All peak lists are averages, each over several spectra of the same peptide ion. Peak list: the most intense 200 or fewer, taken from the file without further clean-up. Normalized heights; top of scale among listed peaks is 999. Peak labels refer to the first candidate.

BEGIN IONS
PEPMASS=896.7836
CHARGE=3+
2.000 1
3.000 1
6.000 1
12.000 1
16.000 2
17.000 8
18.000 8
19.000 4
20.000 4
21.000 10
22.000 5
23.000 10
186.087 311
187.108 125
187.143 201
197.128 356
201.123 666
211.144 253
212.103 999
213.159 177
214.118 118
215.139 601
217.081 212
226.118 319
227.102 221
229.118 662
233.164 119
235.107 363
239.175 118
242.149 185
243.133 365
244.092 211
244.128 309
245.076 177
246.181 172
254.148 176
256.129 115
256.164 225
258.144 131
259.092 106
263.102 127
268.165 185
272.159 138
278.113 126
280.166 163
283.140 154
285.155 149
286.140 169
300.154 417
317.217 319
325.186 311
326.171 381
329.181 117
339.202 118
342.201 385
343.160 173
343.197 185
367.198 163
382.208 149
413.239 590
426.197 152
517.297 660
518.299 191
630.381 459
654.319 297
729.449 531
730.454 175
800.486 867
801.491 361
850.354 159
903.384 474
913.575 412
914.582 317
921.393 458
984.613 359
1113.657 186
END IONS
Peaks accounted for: internal EGG at 244.092; y2+ at 246.181; b3-H2O+ at 254.148; internal ALA at 256.164; internal LGS at 258.144; b3+ at 272.159; internal GGY at 278.113; internal N(+0.98)LG at 286.140; internal EAV at 300.154; y3+ at 317.217; internal PN(+0.98)L at 326.171; b4+ at 329.181; internal AVGD at 343.160; internal VIAE at 413.239; b5-H2O+ at 426.197; y5+ at 517.297; y5+ isotope at 518.299; y6+ at 630.381; y7+ at 729.449; y7+ isotope at 730.454; y8+ at 800.486; y8+ isotope at 801.491; b9+ at 850.354; b10-H2O+ at 903.384; y9+ at 913.575; y9+ isotope at 914.582; b10+ at 921.393; y10+ at 984.613; y11+ at 1113.657
Peptide candidates: {"TAVGDEGGYAPN(+0.98)LGSNAEALAVIAEAVK": 0.45, "TAVGDEGGYAPNLGSN(+0.98)AEALAVIAEAVK": 0.45}
The doubt is over which residue is modified.
Protein: Enolase (eno, P0A6P9)

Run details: The sample under study is from Escherichia coli. For these spectra the fragmentation method was HCD.